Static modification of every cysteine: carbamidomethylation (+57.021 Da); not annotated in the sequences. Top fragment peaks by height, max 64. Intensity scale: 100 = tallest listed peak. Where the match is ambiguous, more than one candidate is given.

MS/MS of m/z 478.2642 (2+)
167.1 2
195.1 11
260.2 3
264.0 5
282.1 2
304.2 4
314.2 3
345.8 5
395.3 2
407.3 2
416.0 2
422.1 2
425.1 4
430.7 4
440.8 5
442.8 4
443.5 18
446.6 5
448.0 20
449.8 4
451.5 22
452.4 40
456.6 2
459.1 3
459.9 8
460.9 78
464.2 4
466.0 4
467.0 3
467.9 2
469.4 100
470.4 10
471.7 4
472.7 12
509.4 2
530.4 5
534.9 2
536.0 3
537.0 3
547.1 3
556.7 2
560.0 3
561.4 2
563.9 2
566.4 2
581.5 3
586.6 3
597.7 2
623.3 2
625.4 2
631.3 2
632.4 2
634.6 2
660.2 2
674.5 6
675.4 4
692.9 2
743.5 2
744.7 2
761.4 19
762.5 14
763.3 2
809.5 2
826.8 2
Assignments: 260.2 is y2 | 674.5 is y6 | 761.4 is y7 | 195.1 is b2 | 395.3 is b4 | 314.2 is y3-NH3 | 743.5 is y7-H2O | 264.0 is b3-H2O | 167.1 is a2 | 469.4 is precursor-H2O^2
Candidate: GHSLTEALK
Confidence: confident, 99%
Mods: none
Molecular formula: C41H70N12O14
Calculated monoisotopic mass: 954.5134 Da
Intensity explained: 31%
Backbone bonds with an ion: 4 of 8
Protein match: Dihydropyrimidinase (B2M23_18875, A0AAC9QXK2)
Position in protein: 99-107

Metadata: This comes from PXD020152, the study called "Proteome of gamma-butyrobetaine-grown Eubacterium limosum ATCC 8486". Species sampled: Eubacterium limosum. Enzyme: trypsin. The instrument used was Orbitrap Fusion. MS2 resolution: low (0.5 m/z tolerance).